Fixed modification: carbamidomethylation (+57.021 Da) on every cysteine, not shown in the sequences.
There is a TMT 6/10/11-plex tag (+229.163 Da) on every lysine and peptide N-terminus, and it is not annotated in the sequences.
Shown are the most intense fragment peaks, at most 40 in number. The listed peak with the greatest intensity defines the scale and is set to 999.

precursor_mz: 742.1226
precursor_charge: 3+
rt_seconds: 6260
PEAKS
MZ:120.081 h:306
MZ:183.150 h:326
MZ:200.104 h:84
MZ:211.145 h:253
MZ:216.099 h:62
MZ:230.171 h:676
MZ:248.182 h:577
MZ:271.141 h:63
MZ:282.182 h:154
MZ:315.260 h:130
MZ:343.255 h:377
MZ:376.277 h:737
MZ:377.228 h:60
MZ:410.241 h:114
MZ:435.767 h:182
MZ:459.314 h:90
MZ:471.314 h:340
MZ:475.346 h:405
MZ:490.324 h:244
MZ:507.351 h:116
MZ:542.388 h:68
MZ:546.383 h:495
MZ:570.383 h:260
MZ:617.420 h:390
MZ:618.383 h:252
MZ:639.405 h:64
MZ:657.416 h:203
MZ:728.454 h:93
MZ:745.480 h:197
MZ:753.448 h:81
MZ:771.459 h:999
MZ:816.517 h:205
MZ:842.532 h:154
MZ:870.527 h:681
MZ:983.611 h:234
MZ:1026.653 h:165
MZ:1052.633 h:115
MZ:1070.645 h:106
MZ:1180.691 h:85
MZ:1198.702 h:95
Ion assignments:
376.277	y(1) +K
475.346	y(2) +V
546.383	y(3) +A
617.420	y(4) +A
745.480	y(5) +Q
816.517	y(6) +A
1026.653	y(8) +PL
343.255	b(1) +L
471.314	b(2) +Q
570.383	b(3) +V
657.416	b(4) +S
771.459	b(5) +N
870.527	b(6) +V
983.611	b(7) +L
1070.645	b(8) +S
1198.702	b(9) +Q
728.454	y(5)-NH3
639.405	b(4)-H2O
753.448	b(5)-H2O
1052.633	b(8)-H2O
1180.691	b(9)-H2O
315.260	a(1)
542.388	a(3)
842.532	a(6)
183.150	int(PL-CO)
200.104	int(AQ)
211.145	int(PL)
216.099	int(SQ)
271.141	int(AQA)
282.182	int(PLA)
410.241	int(QPLA)
230.171	whole tag
Proposed peptide: LQVSNVLSQPLAQAAVK
Match confidence: 99%
Formula: C94[13C]8H176N24[15N]2O28
Calculated monoisotopic mass: 2223.3356 Da
Precursor mass error: +4.6 ppm
Explained intensity: 82%
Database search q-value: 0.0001
Protein: Dolichyl-diphosphooligosaccharide--protein glycosyltransferase subunit 2 (Rpn2, Q9DBG6)
Position in protein: 290-306
Stretches of unproven order: P10-L11

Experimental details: The sample originates from Mus musculus. Sample details: material: spinal cord, Triton X-100 insoluble fraction; extract: 0.5% Triton X-100 insoluble fraction. Digestion of the proteins employed trypsin. Measured on Orbitrap Fusion Lumos.